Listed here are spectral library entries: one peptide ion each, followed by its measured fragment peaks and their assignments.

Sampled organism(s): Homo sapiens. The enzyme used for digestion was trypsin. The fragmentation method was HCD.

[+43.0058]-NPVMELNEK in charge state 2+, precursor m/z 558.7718
101.0714 : 244, 104.0532 : 67 immonium M, 115.0505 : 255, 115.0869 : 516, 129.0660 : 54,
129.1025 : 67 y1-H2O, 130.0613 : 50 a1, 143.0816 : 504, 147.1129 : 92 y1, 158.0561 : 252 b1,
169.1336 : 516, 174.0584 : 105, 185.1277 : 72, 185.1649 : 215, 186.0874 : 118,
187.0714 : 97, 197.1285 : 310, 201.1234 : 66, 204.0979 : 138, 207.1128 : 52,
213.1598 : 79, 230.1135 : 265, 238.0823 : 143 b2-NH3, 255.1087 : 192 b2, 256.1654 : 93,
276.1555 : 63 y2, 286.1747 : 85, 287.1350 : 58, 290.1497 : 62, 294.1450 : 52,
309.1558 : 92, 311.1714 : 79, 312.1555 : 71, 330.1653 : 84, 337.1506 : 119 b3-NH3,
354.1781 : 76 b3, 388.2300 : 48, 390.1985 : 128 y3, 401.2033 : 78, 408.2116 : 140,
415.1936 : 59, 457.2123 : 63 PVME internal, 463.2359 : 90, 480.2471 : 890 y8++, 490.2261 : 106,
503.2821 : 190 y4, 513.3032 : 63, 514.2865 : 84, 520.2422 : 158, 537.2684 : 52,
603.3110 : 49, 614.3529 : 137, 632.3256 : 333 y5, 718.3630 : 51, 727.4112 : 95,
729.3771 : 199, 763.3656 : 1000 y6, 815.4156 : 339, 826.3925 : 48, 843.4021 : 54,
844.4035 : 854, 862.4341 : 284 y7, 957.4877 : 514, 959.4866 : 283 y8
Conf.: confident

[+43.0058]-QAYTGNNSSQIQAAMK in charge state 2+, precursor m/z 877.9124
101.0715 : 68 immonium Q, 129.1026 : 60 y1-H2O, 130.0864 : 53 y1-NH3, 136.0758 : 149 immonium Y, 144.0769 : 151 a1,
147.1129 : 181 y1, 172.0718 : 650 b1, 198.0875 : 74, 226.0824 : 58 b2-NH3, 243.1089 : 1000 b2,
245.1317 : 55, 265.1184 : 79 YT internal, 278.1533 : 173 y2, 283.1859 : 55, 284.1969 : 79,
319.1765 : 56, 335.1357 : 68, 336.1558 : 54 AYT internal, 349.1905 : 239 y3, 361.1511 : 107,
372.1517 : 60, 378.1775 : 77 a3, 389.1459 : 77 b3-NH3, 397.2092 : 54, 406.1727 : 202 b3,
415.2920 : 122, 420.2281 : 236 y4, 466.2751 : 103, 482.2037 : 106, 490.1921 : 56 b4-NH3,
496.2782 : 80, 507.2206 : 146 b4, 535.2367 : 53, 548.2868 : 261 y5, 642.2918 : 53,
656.3000 : 56, 660.3033 : 58, 661.3715 : 120 y6, 666.8158 : 64 y13-NH3++, 675.3278 : 103 y13++,
714.4497 : 101, 721.3888 : 58, 722.3782 : 75, 722.4628 : 64, 748.3483 : 65 y14-NH3++,
755.3737 : 54, 756.8587 : 78 y14++, 783.3705 : 55 y15-H2O++, 783.8688 : 62 y15-NH3++, 835.4540 : 163,
860.4136 : 82, 861.4333 : 82, 963.4938 : 179 y9, 975.4737 : 54, 1031.5500 : 161,
1041.5588 : 205, 1077.5348 : 134 y10, 1191.5813 : 129 y11, 1231.5725 : 67 y12-NH3, 1248.6022 : 421 y12,
1332.6277 : 81 y13-NH3, 1349.6497 : 359 y13, 1512.7128 : 71 y14, 1583.7472 : 132 y15
Conf.: confident

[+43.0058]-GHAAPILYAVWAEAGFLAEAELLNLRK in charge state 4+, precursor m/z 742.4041
120.0811 : 81 immonium F, 127.0868 : 40, 130.0654 : 93, 132.0810 : 64, 136.0758 : 1000 immonium Y,
159.0917 : 721 immonium W, 201.0870 : 80 AE internal, 230.1288 : 73 WA-CO internal, 235.1078 : 75 YA internal, 238.0933 : 69 b2,
258.1240 : 105 WA internal, 258.1598 : 37 VW-CO internal, 276.1343 : 40 AGF internal, 286.1550 : 60 VW internal, 303.2138 : 41 y2,
309.1304 : 173 b3, 318.1813 : 40 GFL internal, 352.1978 : 94 b7++, 357.1918 : 34 AVW internal, 370.1396 : 34,
380.1677 : 442 b4, 387.1662 : 141 WAE internal, 433.7294 : 413 b8++, 448.2193 : 41, 458.2038 : 39 WAEA internal,
469.2482 : 247 b9++, 476.2150 : 38, 477.2194 : 57 b5, 518.7825 : 84 b10++, 530.3407 : 110 y4,
562.3106 : 36 a6, 578.8385 : 45 y10++, 589.2980 : 49, 590.3044 : 316 b6, 611.8220 : 50 b11++,
612.3243 : 53 b11++ isotope, 635.3792 : 69 y11++, 638.6744 : 47, 643.4253 : 114 y5, 703.3887 : 785 b7,
709.4151 : 39, 737.4250 : 221 y13++, 756.5096 : 111 y6, 772.9438 : 212 y14++, 828.4550 : 38 y15-H2O++,
828.9603 : 51 y15-H2O++ isotope, 837.4648 : 326 y15++, 866.4525 : 238 b8, 872.9836 : 445 y16++, 885.5527 : 124 y7,
937.4896 : 433 b9, 956.5894 : 215 y8, 958.0153 : 49, 966.0233 : 414 y17++, 1015.5576 : 102 y18++,
1036.5586 : 297 b10, 1051.0747 : 39 y19++, 1085.6322 : 249 y9, 1156.6683 : 353 y10, 1269.7528 : 215 y11,
1416.8226 : 55 y12, 1473.8436 : 120 y13, 1544.8802 : 50 y14, 1673.9226 : 42 y15
Conf.: confident